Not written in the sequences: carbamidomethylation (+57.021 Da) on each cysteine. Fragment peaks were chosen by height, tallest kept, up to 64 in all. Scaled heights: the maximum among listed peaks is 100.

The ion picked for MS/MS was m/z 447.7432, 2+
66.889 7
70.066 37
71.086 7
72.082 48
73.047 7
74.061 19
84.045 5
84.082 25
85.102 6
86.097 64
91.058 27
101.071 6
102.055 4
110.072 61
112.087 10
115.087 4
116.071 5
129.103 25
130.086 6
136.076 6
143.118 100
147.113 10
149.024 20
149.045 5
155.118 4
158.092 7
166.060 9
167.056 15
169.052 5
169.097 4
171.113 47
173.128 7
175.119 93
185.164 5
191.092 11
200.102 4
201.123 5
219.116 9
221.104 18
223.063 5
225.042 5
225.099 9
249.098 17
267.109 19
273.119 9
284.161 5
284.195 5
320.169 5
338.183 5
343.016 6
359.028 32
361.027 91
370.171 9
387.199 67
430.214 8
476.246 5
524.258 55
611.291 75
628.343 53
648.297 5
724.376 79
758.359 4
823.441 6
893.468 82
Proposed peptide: AVLSHPDR
Confidence in the match: 99%
Mods: none
Elemental formula: C38H63N13O12
Precursor mass error: -0.1 ppm
Share of listed intensity explained: 56%
Bond coverage: 6 of 7
Source protein: HTH-type transcriptional regulator YgaV (ygaV, A0ABY3ZC81)
Location: 2-9
Protein's organism: Streptomyces rimosus
Precursor neutral mass: 893.472 Da
Residues the ladder does not order: P6-D7
Fragment annotation: y1 at 175.119, y3 at 387.199, y4 at 524.258, y5 at 611.291, y6 at 724.376, y7 at 823.441, b2 at 171.113, b3 at 284.195, y1-NH3 at 158.092, y2-NH3 at 273.119, y3-NH3 at 370.171, a2 at 143.118, int. LS-CO at 173.128, int. LS at 201.123, int. SH at 225.099, int. LSH at 338.183, Imm-P at 70.066, Imm-V at 72.082, Imm-L/I at 86.097, Imm-H at 110.072, Imm-R-NH3 at 112.087

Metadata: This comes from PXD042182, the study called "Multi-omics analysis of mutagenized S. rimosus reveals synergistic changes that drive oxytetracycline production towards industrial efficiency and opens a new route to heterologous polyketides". The sample under study is from Streptomyces rimosus subsp. rimosus. Sample conditions: material: cells. The protease used was trypsin. The spectra were recorded on Q Exactive HF. Note that fragments of known charge are reported as if singly charged.